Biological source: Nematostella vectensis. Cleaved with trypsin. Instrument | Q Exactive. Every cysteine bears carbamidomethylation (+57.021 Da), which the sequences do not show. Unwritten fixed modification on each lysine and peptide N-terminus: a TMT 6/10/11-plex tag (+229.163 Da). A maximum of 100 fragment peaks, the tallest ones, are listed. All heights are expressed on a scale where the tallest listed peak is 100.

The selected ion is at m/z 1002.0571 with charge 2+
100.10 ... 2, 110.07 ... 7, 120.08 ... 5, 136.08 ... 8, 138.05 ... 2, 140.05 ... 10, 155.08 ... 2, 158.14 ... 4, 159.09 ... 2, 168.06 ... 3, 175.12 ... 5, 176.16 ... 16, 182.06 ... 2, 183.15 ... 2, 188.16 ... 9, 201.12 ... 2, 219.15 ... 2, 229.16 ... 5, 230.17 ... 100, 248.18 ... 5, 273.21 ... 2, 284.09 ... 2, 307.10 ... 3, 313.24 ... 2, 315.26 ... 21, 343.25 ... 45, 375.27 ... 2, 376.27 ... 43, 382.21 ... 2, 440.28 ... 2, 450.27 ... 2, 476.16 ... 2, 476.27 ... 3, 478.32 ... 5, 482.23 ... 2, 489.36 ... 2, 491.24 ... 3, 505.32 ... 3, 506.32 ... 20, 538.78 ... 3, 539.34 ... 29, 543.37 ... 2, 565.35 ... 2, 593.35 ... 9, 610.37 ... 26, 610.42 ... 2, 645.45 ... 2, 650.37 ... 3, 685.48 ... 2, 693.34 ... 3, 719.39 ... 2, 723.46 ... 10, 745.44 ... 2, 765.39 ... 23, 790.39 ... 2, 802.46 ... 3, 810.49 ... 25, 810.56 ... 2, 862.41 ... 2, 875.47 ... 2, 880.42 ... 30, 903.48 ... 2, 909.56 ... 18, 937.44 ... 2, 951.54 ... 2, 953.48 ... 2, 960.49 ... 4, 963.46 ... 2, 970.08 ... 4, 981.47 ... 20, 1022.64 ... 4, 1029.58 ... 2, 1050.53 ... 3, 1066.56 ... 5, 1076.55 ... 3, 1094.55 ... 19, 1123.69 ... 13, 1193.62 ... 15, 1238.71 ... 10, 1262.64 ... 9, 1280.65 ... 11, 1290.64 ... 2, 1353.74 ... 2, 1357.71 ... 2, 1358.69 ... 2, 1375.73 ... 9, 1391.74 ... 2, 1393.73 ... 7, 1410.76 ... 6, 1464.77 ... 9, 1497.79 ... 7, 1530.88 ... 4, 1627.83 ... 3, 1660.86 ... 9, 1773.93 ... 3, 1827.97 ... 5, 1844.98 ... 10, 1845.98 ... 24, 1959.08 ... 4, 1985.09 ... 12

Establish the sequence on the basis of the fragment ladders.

Since the precursor at m/z 1002.0571 has charge 2+, its neutral mass is 2002.100 Da.

From the C-terminus, the y series, with water plus one proton (19.018) as its origin:
y1 376.27: +357.25 = K(+229.16)
y2 539.34: +163.07 = Y
y3 610.37: +71.03 = A
y4 723.46: +113.09 = L/I
y5 810.49: +87.03 = S
y6 909.56: +99.07 = V
y7 1022.64: +113.08 = L/I
y8 1123.69: +101.05 = T
y9 1238.71: +115.02 = D
y10 1353.74: +115.03 = D
y11 1410.76: +57.02 = G
y12 1497.79: +87.03 = S
y13 1660.86: +163.07 = Y
From the final y ion to the whole peptide (MH+): 342.25 = L/I with the terminal +229.16

b ladder as read from the N-terminus, with a proton (1.007) as the base:
b1 343.25: +342.24 = L/I with the terminal +229.16
b2 506.32: +163.07 = Y
b3 593.35: +87.03 = S
b4 650.37: +57.02 = G
b5 765.39: +115.02 = D
b6 880.42: +115.03 = D
b7 981.47: +101.05 = T
b8 1094.55: +113.08 = L/I
b9 1193.62: +99.07 = V
b10 1280.65: +87.03 = S
b11 1393.73: +113.08 = L/I
b12 1464.77: +71.04 = A
b13 1627.83: +163.06 = Y
Last b -> MH+ - H2O (whole peptide): 357.27 = K(+229.16)

The peptide that matches is LYSGDDTIVSLAYK, with a calculated mass of 2002.103 Da. The mass differences alone cannot distinguish L from I.

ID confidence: 99%
What each peak is:
imm(Y)	136.08
int(SL)	201.12
cleaved tag	230.17
a1	315.26
b1	343.25
y1	376.27
a2	478.32
b2	506.32
y2	539.34
a3	565.35
b3	593.35
y3	610.37
b4	650.37
y4	723.46
b5	765.39
y5	810.49
b6-H2O	862.41
b6	880.42
y6	909.56
a7	953.48
b7-H2O	963.46
b7	981.47
y7	1022.64
a8	1066.56
b8-H2O	1076.55
b8	1094.55
y8	1123.69
b9	1193.62
y9	1238.71
b10-H2O	1262.64
b10	1280.65
y10	1353.74
b11-H2O	1375.73
b11	1393.73
y11	1410.76
b12	1464.77
y12	1497.79
b13	1627.83
y13	1660.86